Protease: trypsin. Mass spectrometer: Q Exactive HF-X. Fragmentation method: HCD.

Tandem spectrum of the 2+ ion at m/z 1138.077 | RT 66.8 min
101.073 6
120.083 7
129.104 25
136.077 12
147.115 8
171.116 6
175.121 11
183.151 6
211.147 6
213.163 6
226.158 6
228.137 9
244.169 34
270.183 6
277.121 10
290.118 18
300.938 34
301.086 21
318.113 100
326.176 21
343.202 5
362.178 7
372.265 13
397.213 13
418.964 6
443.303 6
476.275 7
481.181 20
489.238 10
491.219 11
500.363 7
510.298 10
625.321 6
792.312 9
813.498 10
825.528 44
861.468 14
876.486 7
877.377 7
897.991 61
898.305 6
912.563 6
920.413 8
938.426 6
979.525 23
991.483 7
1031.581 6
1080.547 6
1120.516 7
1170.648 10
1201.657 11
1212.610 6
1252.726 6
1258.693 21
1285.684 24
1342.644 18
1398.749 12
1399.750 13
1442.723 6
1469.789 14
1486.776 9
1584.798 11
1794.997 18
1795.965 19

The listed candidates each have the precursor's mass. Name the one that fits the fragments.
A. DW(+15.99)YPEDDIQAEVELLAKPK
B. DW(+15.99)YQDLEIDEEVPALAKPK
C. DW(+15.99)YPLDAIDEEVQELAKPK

Result: C, DW(+15.99)YPLDAIDEEVQELAKPK. Compare the matched b and y ions: 9 for A, 9 for B and 16 for C.

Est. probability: 0.90
Interpreted peaks: 147.12 is y1 +K | 244.17 is y2 +P | 372.27 is y3 +K | 443.30 is y4 +A | 813.50 is y7 +QEL | 912.56 is y8 +V | 1170.65 is y10 +EE | 1285.68 is y11 +D | 1398.75 is y12 +I | 1469.79 is y13 +A | 1795.00 is y16 +PLD | 897.99 is y16++ | 979.53 is y17++ +Y | 1080.55 is y18++ +W(+15.99) | 318.11 is b2 +DW(+15.99) | 481.18 is b3 +Y | 877.38 is b7 | 129.10 is y1-H2O | 226.16 is y2-H2O | 290.12 is a2 | 183.15 is internal PL-CO | 211.15 is internal PL | 228.14 is internal VQ | 326.18 is internal PLD | 397.21 is internal PLDA | 489.24 is internal YPLD | 510.30 is internal PLDAI | 101.07 is immonium Q | 136.08 is immonium Y | 1399.75 is y12 isotope